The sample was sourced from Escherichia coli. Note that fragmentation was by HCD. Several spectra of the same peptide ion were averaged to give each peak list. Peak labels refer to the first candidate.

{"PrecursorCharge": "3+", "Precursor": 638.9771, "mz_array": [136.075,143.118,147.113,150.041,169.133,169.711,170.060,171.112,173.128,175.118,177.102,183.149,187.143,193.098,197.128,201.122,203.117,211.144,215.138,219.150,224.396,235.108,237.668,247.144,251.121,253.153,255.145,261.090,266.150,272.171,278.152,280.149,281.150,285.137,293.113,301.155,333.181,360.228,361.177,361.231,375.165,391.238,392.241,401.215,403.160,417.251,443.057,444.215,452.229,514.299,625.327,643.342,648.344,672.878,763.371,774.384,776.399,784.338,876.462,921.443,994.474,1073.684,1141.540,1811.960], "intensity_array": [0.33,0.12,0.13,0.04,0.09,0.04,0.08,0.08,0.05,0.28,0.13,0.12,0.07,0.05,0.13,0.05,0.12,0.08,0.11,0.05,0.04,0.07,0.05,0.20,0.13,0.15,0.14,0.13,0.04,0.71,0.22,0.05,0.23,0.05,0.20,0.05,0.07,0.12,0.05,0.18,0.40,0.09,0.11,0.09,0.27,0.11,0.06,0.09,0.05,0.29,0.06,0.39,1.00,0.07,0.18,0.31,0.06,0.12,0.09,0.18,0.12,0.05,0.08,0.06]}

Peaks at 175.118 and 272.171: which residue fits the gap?
Taking the difference yields 97.053, in agreement with proline (P), residue mass 97.053.

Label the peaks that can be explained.
175.118 y1; 272.171 y2; 401.215 y3; 514.299 y4; 643.342 y5; 774.384 y6; 921.443 y7; 171.112 b2; 784.338 b7; 994.474 b9; 1141.540 b10; 255.145 y2-17; 625.327 y5-18; 452.229 y7-18^2; 143.118 a2

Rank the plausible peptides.
GIW(+31.99)NHGSPLFMEIEPR - high

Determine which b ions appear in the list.
b2, b7, b9 and b10.